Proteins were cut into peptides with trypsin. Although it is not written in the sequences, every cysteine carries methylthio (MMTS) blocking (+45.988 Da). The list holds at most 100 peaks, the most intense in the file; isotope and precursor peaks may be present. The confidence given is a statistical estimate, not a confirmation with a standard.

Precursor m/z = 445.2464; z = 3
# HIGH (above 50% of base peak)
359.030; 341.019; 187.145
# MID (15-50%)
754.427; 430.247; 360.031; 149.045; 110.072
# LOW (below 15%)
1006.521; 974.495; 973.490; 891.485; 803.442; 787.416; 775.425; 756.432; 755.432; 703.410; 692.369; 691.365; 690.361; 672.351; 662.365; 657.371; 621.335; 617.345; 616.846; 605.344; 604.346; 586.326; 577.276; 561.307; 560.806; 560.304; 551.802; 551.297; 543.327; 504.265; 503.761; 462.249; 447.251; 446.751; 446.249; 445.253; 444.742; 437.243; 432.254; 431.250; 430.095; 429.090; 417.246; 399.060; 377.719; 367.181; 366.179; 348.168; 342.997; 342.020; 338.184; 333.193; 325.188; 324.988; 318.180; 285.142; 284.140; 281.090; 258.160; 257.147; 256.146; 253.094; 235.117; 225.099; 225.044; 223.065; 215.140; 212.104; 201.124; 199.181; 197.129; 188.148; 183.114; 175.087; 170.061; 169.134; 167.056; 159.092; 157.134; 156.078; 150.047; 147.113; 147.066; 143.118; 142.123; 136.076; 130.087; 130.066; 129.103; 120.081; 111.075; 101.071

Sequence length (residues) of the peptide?
Number of residues: 11.

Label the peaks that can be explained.
110.07 is imm H; 111.08 is imm H iso1; 129.10 is y1-H2O; 130.09 is y1-NH3; 147.11 is y1; 159.09 is imm W; 187.15 is a2; 188.15 is a2 iso1; 197.13 is b2-H2O; 215.14 is b2; 325.19 is internal PNI; 333.19 is y2; 366.18 is internal LDH; 367.18 is internal LDH iso1; 377.72 is y6^2; 430.25 is y3; 431.25 is y3 iso1; 432.25 is y3 iso2; 462.25 is internal HPNI; 503.76 is y8^2; 504.27 is y8^2 iso1; 543.33 is y4; 551.30 is y9-H2O^2; 551.80 is y9-H2O^2 iso1; 560.30 is y9^2; 560.81 is y9^2 iso1; 561.31 is y9^2 iso2; 616.85 is y10^2; 617.35 is y10^2 iso1; 657.37 is y5; 754.43 is y6; 755.43 is y6 iso1; 756.43 is y6 iso2; 891.49 is y7; 1006.52 is y8

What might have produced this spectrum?
TILDHPNIPWK
Probability correct: 99%

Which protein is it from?
CAAX prenyl protease 1 (STE24, P47154), residues 6 to 16.

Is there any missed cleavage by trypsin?
The peptide contains none.

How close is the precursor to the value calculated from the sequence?
That is an error of -1.2 ppm, since the calculated m/z is 445.2470.

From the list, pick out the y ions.
y1, y2, y3, y4, y5, y6, y7, y8, y9 and y10.